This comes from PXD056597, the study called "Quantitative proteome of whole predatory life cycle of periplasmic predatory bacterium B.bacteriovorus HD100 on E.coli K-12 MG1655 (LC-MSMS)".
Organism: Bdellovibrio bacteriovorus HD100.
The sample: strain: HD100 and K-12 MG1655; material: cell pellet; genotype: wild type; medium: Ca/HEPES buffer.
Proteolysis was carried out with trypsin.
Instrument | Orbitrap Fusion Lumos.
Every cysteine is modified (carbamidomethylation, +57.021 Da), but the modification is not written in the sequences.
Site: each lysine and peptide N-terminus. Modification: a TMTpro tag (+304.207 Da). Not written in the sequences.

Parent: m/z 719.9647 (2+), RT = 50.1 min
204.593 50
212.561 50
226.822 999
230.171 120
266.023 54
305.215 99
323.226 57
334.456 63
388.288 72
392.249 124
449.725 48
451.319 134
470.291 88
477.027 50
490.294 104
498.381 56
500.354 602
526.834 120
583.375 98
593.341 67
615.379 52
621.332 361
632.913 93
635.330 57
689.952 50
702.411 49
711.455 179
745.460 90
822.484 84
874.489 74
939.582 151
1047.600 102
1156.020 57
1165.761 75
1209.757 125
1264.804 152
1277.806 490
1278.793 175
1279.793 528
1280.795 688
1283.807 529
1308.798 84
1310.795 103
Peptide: KSDLIVR
Assignment confidence: 0.50
Competing matches: KSDLLVR (0.25); KSDILVR (0.25)
Observed mass: 1437.915 Da
Annotated peaks (first sequence): 305.215 is cleaved tag, 500.354 is y4, 526.834 is b4^2, 583.375 is b5^2, 615.379 is y5, 632.913 is b6^2, 702.411 is y6, 711.455 is precursor-NH3^2, 939.582 is b3, 1165.761 is b5, 1264.804 is b6